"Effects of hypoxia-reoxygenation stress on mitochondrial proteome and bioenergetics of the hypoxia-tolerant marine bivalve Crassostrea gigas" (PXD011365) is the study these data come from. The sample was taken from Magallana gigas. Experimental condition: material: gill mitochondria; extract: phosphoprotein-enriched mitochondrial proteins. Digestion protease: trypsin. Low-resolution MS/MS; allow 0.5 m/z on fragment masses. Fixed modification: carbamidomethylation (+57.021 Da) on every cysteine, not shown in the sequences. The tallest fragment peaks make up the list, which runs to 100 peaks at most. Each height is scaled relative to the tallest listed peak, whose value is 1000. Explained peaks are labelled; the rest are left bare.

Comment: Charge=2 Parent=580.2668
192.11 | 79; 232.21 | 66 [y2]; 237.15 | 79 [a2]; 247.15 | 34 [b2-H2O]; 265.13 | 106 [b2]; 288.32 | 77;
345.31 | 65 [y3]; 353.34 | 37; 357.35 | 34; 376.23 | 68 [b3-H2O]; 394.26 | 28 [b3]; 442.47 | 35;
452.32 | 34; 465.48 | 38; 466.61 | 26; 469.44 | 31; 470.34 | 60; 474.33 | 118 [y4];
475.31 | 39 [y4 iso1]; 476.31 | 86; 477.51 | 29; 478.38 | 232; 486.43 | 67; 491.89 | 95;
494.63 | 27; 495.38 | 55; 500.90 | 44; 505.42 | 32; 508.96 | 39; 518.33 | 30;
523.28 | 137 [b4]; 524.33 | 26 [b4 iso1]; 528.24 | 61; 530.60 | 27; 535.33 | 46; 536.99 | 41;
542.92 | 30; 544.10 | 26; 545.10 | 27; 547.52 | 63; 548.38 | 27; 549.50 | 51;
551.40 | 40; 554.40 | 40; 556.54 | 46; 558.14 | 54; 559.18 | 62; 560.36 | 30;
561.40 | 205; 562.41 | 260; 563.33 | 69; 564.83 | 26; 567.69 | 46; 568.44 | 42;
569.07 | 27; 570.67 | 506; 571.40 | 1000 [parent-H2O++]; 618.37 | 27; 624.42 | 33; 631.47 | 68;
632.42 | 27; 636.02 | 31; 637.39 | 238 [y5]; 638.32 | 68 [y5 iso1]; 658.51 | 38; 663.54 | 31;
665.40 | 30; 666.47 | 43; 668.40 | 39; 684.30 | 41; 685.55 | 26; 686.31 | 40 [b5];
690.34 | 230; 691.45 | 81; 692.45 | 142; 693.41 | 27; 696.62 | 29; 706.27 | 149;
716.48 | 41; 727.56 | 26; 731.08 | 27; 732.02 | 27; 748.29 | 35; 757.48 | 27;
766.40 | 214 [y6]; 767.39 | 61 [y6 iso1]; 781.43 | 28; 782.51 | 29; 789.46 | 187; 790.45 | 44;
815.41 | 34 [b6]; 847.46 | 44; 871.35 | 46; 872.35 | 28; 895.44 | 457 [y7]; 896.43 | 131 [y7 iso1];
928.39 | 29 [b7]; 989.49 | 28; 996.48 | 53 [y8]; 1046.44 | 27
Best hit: YTEEYELGR
Estimated confidence: 0.99
PTMs: none
Theoretical neutral mass: 1158.5193 Da
Explained intensity: 39%
Bond coverage: 7 of 8
Measured neutral mass: 1158.519 Da
Residues whose order the peaks leave open: G8-R9